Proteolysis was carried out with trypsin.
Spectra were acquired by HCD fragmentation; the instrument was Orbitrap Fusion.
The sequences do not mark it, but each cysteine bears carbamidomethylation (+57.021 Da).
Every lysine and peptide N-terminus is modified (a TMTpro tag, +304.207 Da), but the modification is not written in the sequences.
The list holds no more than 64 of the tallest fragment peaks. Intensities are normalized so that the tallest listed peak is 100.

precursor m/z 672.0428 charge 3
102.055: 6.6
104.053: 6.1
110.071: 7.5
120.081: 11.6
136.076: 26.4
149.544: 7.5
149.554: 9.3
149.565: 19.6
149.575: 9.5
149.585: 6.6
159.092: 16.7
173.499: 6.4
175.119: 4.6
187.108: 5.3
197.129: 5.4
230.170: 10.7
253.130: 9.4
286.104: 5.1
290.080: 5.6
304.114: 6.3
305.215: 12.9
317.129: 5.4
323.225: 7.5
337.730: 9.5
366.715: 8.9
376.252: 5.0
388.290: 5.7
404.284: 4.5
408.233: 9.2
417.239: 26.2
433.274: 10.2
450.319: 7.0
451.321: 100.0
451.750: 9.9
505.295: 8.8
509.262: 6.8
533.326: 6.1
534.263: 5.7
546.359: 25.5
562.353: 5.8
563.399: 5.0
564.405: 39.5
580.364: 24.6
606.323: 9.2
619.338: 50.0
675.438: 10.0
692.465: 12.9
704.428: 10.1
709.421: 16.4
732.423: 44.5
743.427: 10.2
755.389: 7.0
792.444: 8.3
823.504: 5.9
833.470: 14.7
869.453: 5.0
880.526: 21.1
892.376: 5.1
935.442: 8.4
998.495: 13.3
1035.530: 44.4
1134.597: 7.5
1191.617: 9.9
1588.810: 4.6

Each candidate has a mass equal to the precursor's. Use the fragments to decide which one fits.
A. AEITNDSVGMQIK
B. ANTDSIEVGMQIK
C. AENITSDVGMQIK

AENITSDVGMQIK (C). Number of matched b and y ions: 11 for A, 9 for B and 13 for C.

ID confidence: near certain, 99%
Explained peaks:
- 102.06: imm(E)
- 104.05: imm(M)
- 286.10: internal-TSD-H2O
- 304.11: internal-TSD
- 305.22: intact tag
- 317.13: internal-GMQ
- 376.25: b1+
- 451.32: y1+
- 505.30: b2+
- 564.41: y2+
- 619.34: b3+
- 675.44: y3-NH3+
- 692.47: y3+
- 704.43: a4+
- 732.42: b4+
- 823.50: y4+
- 833.47: b5+
- 880.53: y5+
- 1035.53: b7+
- 1134.60: b8+
- 1191.62: b9+
Likely also present: GALYCELCYEK (3+, m/z 672.01): b2+ 433.27, b3+ 546.36, y2+ 580.36, b4+ 709.42, y3+ 743.43, b5+ 869.45, b6+ 998.50